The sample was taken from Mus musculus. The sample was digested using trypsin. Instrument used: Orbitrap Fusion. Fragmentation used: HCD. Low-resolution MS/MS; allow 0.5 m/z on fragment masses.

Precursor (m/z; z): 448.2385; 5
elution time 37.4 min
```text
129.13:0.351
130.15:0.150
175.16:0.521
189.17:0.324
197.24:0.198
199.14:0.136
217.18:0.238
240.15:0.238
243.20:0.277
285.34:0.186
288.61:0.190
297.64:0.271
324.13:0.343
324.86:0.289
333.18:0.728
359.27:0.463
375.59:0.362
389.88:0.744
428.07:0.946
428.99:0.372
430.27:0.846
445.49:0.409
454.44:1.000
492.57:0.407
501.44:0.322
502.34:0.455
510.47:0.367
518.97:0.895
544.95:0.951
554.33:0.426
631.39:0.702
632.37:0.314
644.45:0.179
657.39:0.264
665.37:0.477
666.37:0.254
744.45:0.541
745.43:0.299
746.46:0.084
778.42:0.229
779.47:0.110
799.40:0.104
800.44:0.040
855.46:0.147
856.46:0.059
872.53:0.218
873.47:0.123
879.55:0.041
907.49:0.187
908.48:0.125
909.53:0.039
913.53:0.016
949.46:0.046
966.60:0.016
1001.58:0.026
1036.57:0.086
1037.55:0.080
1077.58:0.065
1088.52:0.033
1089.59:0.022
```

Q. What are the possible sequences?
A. QRHATALEELSEQLEQAKR, 99%

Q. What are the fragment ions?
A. {"y1": 175.16, "b2 or y2-H2O": 285.34, "b5^2": 297.64, "b6^2": 333.18, "b7^2": 389.88, "b8^2": 454.44, "y8^2": 501.44, "y4": 502.34, "b9^2": 518.97, "y9^2": 544.95, "y5": 631.39, "y5 M+1": 632.37, "b6": 665.37, "b6 M+1": 666.37, "y6": 744.45, "y6 M+1": 745.43, "b7": 778.42, "b7 M+1": 779.47, "y7-NH3": 855.46, "y7-NH3 M+1": 856.46, "y7": 872.53, "y7 M+1": 873.47, "a8": 879.55, "b8": 907.49, "y8": 1001.58, "b9": 1036.57, "y9": 1088.52, "y9 M+1": 1089.59}

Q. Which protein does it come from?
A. Myosin-10 (Myh10, Q61879), residues 1199 to 1217.

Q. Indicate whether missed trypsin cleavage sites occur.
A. Yes, 2: after R2 and K18.